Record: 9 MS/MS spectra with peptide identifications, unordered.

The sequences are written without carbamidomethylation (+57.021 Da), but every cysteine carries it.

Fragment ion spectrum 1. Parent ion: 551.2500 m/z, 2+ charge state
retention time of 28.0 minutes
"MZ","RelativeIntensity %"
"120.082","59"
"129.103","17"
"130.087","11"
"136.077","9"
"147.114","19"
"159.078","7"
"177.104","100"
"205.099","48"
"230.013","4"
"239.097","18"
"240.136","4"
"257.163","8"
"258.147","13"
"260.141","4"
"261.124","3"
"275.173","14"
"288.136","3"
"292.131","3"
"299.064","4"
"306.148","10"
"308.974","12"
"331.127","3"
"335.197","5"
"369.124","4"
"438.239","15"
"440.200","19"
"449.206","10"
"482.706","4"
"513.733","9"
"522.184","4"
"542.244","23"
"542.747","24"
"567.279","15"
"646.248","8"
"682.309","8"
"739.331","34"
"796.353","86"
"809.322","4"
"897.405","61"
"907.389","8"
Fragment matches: 177.104 a2; 796.353 y7; 897.405 y8; 120.082 immonium F; 205.099 b2; 739.331 y6; 542.747 precursor-H2O^2+ M+1; 542.244 precursor-H2O^2+; 440.200 y8-H2O^2+; 147.114 y1; 129.103 y1-H2O; 567.279 y4; 438.239 y3; 275.173 y2; 258.147 y2-NH3; 130.087 y1-NH3; 449.206 y8^2+; 306.148 b3; 513.733 y9-H2O^2+; 136.077 immonium Y; 257.163 y2-H2O; 646.248 b7-H2O; 682.309 y5; 159.078 internal TG; 809.322 b8-H2O; 331.127 internal TGGD; 292.131 internal YQ; 288.136 b3-H2O
Ranked matches:
- GFTGGDEYQK 0.99
Chemical formula: C48H68N12O18
Precursor mass error: +7.3 ppm
Backbone bonds with an ion: 8 of 9
Neutral mass: 1100.485 Da
Residues whose order the peaks leave open: G1-F2

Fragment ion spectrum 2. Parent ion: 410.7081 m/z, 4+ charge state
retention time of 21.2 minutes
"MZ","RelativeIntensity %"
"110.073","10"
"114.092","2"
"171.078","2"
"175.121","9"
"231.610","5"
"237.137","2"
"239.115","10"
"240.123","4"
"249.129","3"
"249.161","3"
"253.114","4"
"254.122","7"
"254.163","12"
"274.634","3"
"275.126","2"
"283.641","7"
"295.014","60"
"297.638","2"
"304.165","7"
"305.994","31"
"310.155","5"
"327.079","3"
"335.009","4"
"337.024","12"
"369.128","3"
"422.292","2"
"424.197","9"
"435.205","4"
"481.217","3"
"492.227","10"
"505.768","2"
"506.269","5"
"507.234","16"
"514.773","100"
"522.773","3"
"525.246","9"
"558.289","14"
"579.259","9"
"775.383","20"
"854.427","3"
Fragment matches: 514.773 y9^2+; 775.383 y7; 507.234 b5-H2O; 558.289 y10^2+; 254.163 internal PR; 239.115 b2; 110.073 immonium H; 492.227 y4; 175.121 y1; 424.197 b4; 579.259 y5; 525.246 b5; 304.165 y2; 254.122 b5-H2O^2+; 310.155 b3; 435.205 y3; 522.773 b10-NH3^2+; 505.768 y9-H2O^2+; 297.638 b6-H2O^2+
Ranked matches:
- HTANTSPRPVSGMER 0.99
Chemical formula: C66H110N24O23S
Precursor mass error: +8.3 ppm
Backbone bonds with an ion: 11 of 14
Neutral mass: 1638.803 Da
Residues whose order the peaks leave open: H1-T2, P7-R8, P9-V10

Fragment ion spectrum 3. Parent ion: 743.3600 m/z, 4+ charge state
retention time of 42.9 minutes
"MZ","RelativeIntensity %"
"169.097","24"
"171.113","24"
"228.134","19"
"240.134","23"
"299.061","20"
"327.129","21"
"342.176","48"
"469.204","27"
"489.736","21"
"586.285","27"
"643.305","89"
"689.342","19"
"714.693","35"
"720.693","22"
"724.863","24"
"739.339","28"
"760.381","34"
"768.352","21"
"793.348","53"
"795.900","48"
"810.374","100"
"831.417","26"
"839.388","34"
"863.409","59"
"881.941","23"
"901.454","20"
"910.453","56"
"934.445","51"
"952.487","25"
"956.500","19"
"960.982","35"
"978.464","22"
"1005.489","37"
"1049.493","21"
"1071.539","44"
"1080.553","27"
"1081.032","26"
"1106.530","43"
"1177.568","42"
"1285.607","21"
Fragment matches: 810.374 b10; 863.409 y8; 910.453 y20^2+; 793.348 b10-NH3; 934.445 y9; 342.176 b4; 795.900 y17^2+; 1071.539 y24-H2O^2+; 1106.530 y11; 1177.568 y12; 1005.489 y10; 960.982 y21^2+; 760.381 y16^2+; 739.339 b9; 469.204 internal PGGDAA; 831.417 y18^2+; 724.863 y15^2+; 169.097 internal AP; 171.113 b2; 881.941 y19^2+; 240.134 internal AAP; 978.464 b12; 720.693 y24^3+; 1049.493 b13; 327.129 internal PGGD; 901.454 y20-H2O^2+; 689.342 y14^2+; 228.134 b3
Ranked matches:
- VAGNPGGDAAPAATGTAAAASLATAAGSEDAEKK picked at isotope +1 0.90
Chemical formula: C122H201N37O49
Backbone bonds with an ion: 19 of 33
Neutral mass: 2969.411 Da (M+1 peak)
Residues whose order the peaks leave open: V1-A2, P5-A9, P11-A12, S21-L22, G27-K34

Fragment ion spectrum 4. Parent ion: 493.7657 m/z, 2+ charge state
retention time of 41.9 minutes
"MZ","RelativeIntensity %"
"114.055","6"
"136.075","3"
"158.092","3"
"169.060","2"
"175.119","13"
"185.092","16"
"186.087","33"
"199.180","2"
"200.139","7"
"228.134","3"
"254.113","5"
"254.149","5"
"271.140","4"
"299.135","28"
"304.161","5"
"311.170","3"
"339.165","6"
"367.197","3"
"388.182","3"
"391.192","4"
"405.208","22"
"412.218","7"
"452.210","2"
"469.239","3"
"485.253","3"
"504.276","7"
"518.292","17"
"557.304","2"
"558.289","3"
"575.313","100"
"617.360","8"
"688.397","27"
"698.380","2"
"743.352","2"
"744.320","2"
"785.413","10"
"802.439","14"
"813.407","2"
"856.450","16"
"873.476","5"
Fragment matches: 575.313 y5; 186.087 internal AN; 299.135 b3; 688.397 y6; 405.208 y3; 518.292 y4; 185.092 b2; 856.450 y8-NH3; 802.439 y7; 175.119 y1; 785.413 y7-NH3; 200.139 internal NL-CO; 412.218 b4; 114.055 b1; 873.476 y8; 304.161 y2; 271.140 a3; 388.182 y3-NH3; 158.092 y1-NH3; 485.253 precursor-NH3^2+; 228.134 internal NL; 469.239 b5; 558.289 y5-NH3; 557.304 y5-H2O; 452.210 b5-NH3
Ranked matches:
- [+42.0106]-AANLGLTER 0.99
Chemical formula: C41H71N13O15
Precursor mass error: -2.4 ppm
Backbone bonds with an ion: 8 of 8
Neutral mass: 985.517 Da
Residues whose order the peaks leave open: none

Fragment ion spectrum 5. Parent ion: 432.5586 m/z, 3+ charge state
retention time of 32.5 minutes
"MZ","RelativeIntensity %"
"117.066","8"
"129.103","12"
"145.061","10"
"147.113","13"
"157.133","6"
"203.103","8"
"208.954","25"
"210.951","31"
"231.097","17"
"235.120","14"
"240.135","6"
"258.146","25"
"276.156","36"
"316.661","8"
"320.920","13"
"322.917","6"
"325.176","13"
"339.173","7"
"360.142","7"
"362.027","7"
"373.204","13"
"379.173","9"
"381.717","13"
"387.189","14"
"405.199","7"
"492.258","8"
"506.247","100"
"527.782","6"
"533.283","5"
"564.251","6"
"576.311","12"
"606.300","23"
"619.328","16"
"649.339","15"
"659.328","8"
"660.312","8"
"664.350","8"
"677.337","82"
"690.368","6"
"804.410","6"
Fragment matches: 506.247 y4; 677.337 b7; 276.156 y2; 258.146 y2-H2O; 606.300 b6; 231.097 internal TE; 619.328 y5; 649.339 a7; 235.120 internal PH; 387.189 y3-H2O; 147.113 y1; 576.311 y10^2+; 129.103 y1-H2O; 145.061 b2; 379.173 b4; 660.312 b7-NH3; 117.066 a2; 203.103 y3^2+; 492.258 b5; 659.328 b7-H2O; 405.199 y3; 339.173 b7^2+; 360.142 internal TEE; 690.368 y6; 804.410 y7; 527.782 y9^2+; 533.283 internal PHINA
Ranked matches:
- SGPHINAITEEK 0.99
Chemical formula: C55H90N16O20
Precursor mass error: +1.7 ppm
Backbone bonds with an ion: 10 of 11
Neutral mass: 1294.654 Da
Residues whose order the peaks leave open: S1-G2

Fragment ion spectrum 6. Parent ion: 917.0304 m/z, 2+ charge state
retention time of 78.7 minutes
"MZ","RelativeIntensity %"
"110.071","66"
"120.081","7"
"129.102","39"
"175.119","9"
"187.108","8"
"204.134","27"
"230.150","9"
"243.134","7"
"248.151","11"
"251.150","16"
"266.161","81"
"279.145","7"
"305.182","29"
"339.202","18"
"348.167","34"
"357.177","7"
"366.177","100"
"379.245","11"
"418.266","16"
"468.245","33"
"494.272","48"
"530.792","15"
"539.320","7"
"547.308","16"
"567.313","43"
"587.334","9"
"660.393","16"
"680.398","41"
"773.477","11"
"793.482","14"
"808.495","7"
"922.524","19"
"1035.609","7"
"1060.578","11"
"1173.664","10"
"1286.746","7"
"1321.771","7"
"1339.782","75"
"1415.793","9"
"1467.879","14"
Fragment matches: 366.177 b3; 266.161 internal HK; 1339.782 y12; 110.071 immonium H; 494.272 b4; 567.313 internal PIQEV; 680.398 internal PIQEVI; 348.167 b3-H2O; 468.245 internal PIQE; 305.182 y3; 204.134 y2; 339.202 internal PIQ; 660.393 y6; 418.266 y4; 547.308 y5; 251.150 internal LH; 530.792 b9^2+; 1467.879 y13; 773.477 y7; 379.245 internal LHK; 1060.578 b9; 1173.664 b10; 1415.793 b12; 230.150 internal TK; 587.334 b10^2+; 187.108 y2-NH3; 243.134 internal IE; 357.177 internal QEV; 1286.746 b11; 1321.771 y12-H2O
Ranked matches:
- DLHKPIQEVIIELTKG 0.99
Chemical formula: C83H141N21O25
Precursor mass error: +3.0 ppm
Backbone bonds with an ion: 8 of 15
Neutral mass: 1832.046 Da
Residues whose order the peaks leave open: D1-H3, P5-V9, K15-G16

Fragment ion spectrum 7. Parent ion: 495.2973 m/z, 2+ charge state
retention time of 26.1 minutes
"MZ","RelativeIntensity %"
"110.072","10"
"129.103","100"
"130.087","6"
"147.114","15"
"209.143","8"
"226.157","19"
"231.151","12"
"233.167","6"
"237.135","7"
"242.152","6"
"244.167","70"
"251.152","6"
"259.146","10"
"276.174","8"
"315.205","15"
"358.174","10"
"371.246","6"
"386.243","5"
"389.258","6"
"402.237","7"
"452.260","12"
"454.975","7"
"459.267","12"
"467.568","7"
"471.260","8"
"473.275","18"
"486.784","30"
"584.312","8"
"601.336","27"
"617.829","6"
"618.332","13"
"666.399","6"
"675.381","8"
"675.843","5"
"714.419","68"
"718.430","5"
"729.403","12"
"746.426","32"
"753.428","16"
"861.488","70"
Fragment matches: 129.103 y1-H2O; 861.488 y8; 244.167 y2; 714.419 y7; 746.426 b7; 486.784 precursor-NH3^2+; 601.336 y6; 226.157 y2-H2O; 473.275 y5; 315.205 y3; 147.114 y1; 729.403 b7-NH3; 358.174 internal QSAA; 259.146 b2-NH3; 675.381 b6; 276.174 b2; 584.312 y6-NH3; 130.087 y1-NH3; 389.258 b3; 242.152 internal IQ; 371.246 b3-H2O; 386.243 y4; 718.430 a7
Ranked matches:
- KFIQSAAPK 0.99
Chemical formula: C46H76N12O12
Precursor mass error: +9.6 ppm
Backbone bonds with an ion: 8 of 8
Neutral mass: 988.580 Da
Residues whose order the peaks leave open: none

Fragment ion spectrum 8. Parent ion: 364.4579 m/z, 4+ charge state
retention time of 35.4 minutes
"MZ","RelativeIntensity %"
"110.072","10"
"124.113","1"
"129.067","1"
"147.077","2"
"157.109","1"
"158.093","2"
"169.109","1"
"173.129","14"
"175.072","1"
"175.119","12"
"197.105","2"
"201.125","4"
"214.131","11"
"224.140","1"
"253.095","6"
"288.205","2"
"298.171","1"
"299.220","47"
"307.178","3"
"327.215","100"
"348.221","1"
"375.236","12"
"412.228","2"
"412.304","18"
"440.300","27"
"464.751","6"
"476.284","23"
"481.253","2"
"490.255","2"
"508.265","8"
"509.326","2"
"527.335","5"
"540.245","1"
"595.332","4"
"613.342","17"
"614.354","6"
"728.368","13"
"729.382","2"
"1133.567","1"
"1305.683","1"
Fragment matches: 327.215 b3; 299.220 a3; 440.300 b4; 476.284 y4; 412.304 a4; 613.342 y5; 173.129 internal LS-CO; 728.368 y6; 375.236 y3; 175.119 y1; 214.131 b2; 110.072 immonium H; 508.265 y9^2+; 464.751 y8^2+; 614.354 b6; 253.095 internal DH; 527.335 b5; 201.125 internal LS; 595.332 y5-H2O; 307.178 y5^2+; 197.105 b2-NH3; 412.228 y7-H2O^2+; 509.326 b5-H2O; 288.205 y2; 158.093 y1-NH3; 147.077 internal SS-CO; 175.072 internal SS; 157.109 y1-H2O; 298.171 y5-H2O^2+
Ranked matches:
- RGLLSSLDHTSIR 0.99
Chemical formula: C61H107N21O20
Precursor mass error: +1.6 ppm
Backbone bonds with an ion: 11 of 12
Neutral mass: 1453.802 Da
Residues whose order the peaks leave open: R1-G2

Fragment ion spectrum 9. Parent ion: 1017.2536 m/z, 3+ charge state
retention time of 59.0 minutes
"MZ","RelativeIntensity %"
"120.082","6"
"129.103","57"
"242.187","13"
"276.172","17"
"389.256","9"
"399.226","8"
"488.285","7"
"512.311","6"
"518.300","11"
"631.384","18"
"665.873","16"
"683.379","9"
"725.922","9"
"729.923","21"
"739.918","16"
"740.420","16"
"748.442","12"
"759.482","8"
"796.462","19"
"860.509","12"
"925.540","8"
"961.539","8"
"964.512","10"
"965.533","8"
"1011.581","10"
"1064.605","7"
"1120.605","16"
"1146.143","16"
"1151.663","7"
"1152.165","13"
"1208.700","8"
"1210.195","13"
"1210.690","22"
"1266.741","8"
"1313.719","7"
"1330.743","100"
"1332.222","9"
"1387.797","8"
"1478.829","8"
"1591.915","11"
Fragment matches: 1330.743 y12; 129.103 y1-H2O; 1210.690 y21^2+ M+1; 729.923 y13^2+; 796.462 b13^2+; 631.384 b5; 276.172 b2; 740.420 b12^2+ M+1; 665.873 y12^2+; 1146.143 y20^2+; 1120.605 y10; 739.918 b12^2+; 242.187 internal KL; 1210.195 y21^2+; 1152.165 b20^2+ M+1; 860.509 b14^2+; 748.442 y6; 518.300 b4; 1591.915 b13; 1011.581 precursor-NH3^3+; 964.512 y8; 389.256 b3; 683.379 b11^2+; 1478.829 b12; 1387.797 y24^2+; 1266.741 y22^2+; 759.482 b6; 1064.605 y19^2+; 1151.663 b20^2+; 1313.719 y12-NH3; 488.285 y4; 120.082 immonium F
Ranked matches:
- FKLEIKYELNSLLKPLGVTDLFNQVK 0.99
Chemical formula: C144H233N33O39
Precursor mass error: +4.1 ppm
Backbone bonds with an ion: 14 of 25
Neutral mass: 3048.739 Da
Residues whose order the peaks leave open: F1-K2, E8-S11, P15-L16, G17-V18, T19-D20, L21-F22, N23-K26

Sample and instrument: In terms of species, the sample is from Homo sapiens. Fragmented by HCD.